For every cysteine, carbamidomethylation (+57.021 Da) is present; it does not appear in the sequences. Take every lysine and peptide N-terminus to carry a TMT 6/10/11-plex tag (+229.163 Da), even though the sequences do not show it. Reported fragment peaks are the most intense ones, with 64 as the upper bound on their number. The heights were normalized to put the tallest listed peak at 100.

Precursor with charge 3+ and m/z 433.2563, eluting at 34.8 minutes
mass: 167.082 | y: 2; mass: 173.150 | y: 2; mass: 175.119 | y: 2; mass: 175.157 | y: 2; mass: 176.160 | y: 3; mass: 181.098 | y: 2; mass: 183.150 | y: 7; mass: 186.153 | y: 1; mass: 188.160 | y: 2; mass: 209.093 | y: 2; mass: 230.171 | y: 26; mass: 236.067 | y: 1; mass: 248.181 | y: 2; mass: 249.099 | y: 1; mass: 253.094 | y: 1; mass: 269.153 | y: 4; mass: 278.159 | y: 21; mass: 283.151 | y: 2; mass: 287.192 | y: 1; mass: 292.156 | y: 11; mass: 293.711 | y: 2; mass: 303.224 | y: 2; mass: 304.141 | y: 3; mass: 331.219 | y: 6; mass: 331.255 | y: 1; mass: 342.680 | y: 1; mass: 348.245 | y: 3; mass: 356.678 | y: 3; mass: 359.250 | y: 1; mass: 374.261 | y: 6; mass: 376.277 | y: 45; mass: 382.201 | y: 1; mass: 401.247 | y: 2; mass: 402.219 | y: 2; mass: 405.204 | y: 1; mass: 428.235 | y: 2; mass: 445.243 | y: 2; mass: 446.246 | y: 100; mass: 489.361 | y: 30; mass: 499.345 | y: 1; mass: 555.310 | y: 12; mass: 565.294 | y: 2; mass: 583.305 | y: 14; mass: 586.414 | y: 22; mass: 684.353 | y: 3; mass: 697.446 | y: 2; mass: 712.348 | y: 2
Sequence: TDHEPLK
Confidence: firm
Mods: only the fixed ones
Calculated mass: 1296.7443 Da
Error: +2.1 ppm
Matched intensity: 79%
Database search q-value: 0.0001
Protein match: Cytoplasmic polyadenylation element-binding protein 3 (Cpeb3, Q7TN99)
Position in protein: 360-366
Organism: Mus musculus
Residues whose order the peaks leave open: none
Labelled peaks: 230.171 -> tag ion | 253.094 -> internal DH | 283.151 -> b3-H2O 2+ | 292.156 -> b3 2+ | 293.711 -> y3 2+ | 303.224 -> a1 | 331.219 -> b1 | 356.678 -> b4 2+ | 359.250 -> y1-NH3 | 376.277 -> y1 | 405.204 -> b5 2+ | 428.235 -> b2-H2O | 446.246 -> b2 | 489.361 -> y2 | 555.310 -> a3 | 565.294 -> b3-H2O | 583.305 -> b3 | 586.414 -> y3 | 684.353 -> a4 | 697.446 -> y4-H2O | 712.348 -> b4

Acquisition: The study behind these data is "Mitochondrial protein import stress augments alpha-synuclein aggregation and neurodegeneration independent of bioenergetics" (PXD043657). Organism(s): Mus musculus. Recorded for this sample: material: spinal cord, Triton X-100 insoluble fraction; extract: 0.5% Triton X-100 insoluble fraction. Digestion protease: trypsin. Spectra from Orbitrap Fusion Lumos.